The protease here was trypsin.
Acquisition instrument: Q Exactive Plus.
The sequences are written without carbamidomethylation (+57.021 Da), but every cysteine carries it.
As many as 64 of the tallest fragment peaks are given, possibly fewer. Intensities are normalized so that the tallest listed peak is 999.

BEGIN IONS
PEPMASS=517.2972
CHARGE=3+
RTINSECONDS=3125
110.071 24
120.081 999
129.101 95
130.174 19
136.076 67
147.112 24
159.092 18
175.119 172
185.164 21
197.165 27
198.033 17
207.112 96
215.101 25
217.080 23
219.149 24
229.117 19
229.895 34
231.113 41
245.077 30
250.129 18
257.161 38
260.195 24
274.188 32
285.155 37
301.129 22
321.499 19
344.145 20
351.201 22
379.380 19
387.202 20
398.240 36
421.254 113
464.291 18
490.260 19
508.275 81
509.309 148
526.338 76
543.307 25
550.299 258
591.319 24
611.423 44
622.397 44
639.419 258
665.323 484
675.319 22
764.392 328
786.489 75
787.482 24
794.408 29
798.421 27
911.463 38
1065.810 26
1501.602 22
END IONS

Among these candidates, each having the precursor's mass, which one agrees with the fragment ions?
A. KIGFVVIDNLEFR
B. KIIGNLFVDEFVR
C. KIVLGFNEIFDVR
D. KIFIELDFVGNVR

Option B.

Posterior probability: 99%
Ion assignments: y1 175.119 | y2 274.188 | y3 421.254 | y4 550.299 | y5 665.323 | y6 764.392 | y7 911.463 | b5 526.338 | b6 639.419 | b7 786.489 | y2-17 257.161 | b5-17 509.309 | b6-17 622.397 | a6 611.423 | VD internal 215.101 | DE-28 internal 217.080 | DE internal 245.077 | IGN internal 285.155 | VDE internal 344.145 | IIGN internal 398.240 | F immonium 120.081